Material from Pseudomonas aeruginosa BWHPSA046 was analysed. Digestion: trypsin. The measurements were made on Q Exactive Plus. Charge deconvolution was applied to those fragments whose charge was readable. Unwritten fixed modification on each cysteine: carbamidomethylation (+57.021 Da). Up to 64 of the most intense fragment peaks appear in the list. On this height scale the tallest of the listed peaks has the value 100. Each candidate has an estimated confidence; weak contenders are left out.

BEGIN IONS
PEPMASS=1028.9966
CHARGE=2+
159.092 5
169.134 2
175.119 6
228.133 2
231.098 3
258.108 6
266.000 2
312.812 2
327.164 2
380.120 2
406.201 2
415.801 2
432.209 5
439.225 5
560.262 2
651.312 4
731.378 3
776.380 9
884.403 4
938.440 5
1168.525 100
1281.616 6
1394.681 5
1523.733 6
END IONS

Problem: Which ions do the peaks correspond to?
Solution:
y1 175.119
b3 258.108
int. LYE 406.201
y3 439.225
y5 651.312
b7 776.380
y9 1168.525
y10 1281.616
y11 1394.681
y12 1523.733

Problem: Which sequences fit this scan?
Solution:
1. AADLYELIPEYQPDTYR (99%)

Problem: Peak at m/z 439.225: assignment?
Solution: You are looking at y3 at m/z 439.225, which corresponds to the last 3 residues (TYR), charge 1+.

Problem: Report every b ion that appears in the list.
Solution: b3 and b7.

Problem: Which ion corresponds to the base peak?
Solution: Ion: y9. m/z: 1168.525. Corresponds to the last 9 residues (PEYQPDTYR), charge 1+.

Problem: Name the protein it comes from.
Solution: Serine hydrolase (GNQ48_18785, A0A4U0IZU0), residues 37 to 53; it is shared, with other genes numbering 4.